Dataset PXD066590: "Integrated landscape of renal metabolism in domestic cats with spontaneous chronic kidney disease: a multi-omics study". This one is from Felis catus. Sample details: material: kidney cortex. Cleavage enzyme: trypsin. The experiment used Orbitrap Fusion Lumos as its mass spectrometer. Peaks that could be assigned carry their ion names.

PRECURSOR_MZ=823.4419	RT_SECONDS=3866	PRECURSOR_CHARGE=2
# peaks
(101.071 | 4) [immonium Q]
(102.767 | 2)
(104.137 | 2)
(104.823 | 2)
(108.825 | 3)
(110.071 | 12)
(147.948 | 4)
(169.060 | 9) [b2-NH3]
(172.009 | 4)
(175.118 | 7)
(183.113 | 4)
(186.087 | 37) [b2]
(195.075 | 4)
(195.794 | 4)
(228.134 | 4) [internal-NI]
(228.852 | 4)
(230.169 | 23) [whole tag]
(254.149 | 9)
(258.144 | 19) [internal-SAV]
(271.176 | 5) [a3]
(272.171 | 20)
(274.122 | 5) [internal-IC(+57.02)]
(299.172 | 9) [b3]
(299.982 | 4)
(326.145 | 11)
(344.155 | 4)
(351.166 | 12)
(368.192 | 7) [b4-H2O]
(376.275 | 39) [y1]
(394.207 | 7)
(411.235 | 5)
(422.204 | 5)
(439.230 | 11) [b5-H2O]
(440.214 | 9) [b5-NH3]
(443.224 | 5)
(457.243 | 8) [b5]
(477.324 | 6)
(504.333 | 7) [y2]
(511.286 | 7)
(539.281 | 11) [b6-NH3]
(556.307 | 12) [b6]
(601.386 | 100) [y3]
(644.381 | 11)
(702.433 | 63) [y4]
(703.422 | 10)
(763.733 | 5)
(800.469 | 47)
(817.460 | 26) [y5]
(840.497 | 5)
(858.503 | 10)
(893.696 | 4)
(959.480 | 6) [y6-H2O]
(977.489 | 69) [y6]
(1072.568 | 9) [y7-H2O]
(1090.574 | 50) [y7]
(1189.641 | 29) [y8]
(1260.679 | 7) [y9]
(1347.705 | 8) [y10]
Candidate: ANISAVIC(+57.02)DTPQK(+229.16)
Assignment confidence: confident
Alternative assignments: none
Mass error: -0.9 ppm
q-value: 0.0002